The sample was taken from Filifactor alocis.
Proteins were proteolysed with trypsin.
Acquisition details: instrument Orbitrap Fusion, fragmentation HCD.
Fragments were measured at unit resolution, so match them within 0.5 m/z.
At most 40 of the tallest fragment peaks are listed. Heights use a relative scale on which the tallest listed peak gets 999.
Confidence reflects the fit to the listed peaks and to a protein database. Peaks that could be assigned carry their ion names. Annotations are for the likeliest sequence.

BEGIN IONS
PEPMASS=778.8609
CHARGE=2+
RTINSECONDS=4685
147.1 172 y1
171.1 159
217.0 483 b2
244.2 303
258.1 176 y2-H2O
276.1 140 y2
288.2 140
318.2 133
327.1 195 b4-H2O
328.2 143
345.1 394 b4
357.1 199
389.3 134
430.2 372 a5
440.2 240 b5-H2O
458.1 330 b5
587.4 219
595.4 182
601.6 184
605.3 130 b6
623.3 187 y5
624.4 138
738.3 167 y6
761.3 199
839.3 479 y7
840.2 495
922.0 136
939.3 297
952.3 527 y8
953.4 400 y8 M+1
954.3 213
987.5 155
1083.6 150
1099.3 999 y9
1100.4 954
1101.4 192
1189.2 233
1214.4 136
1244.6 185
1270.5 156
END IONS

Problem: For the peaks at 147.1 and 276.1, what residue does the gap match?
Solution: Taking the difference yields 129.0, in agreement with glutamate (E), residue mass 129.0.

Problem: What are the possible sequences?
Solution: TDAGLFLTDTMDEK, probability 0.99

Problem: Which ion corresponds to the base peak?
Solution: At m/z 1099.3: y9, corresponding to the last 9 residues (FLTDTMDEK), charge 1+.

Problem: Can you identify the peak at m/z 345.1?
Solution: Identity of m/z 345.1: b4 - the first 4 residues (TDAG), charge 1+.

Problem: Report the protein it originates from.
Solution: Lipoprotein (HMPREF0389_01610, D6GU20), residues 165 to 178.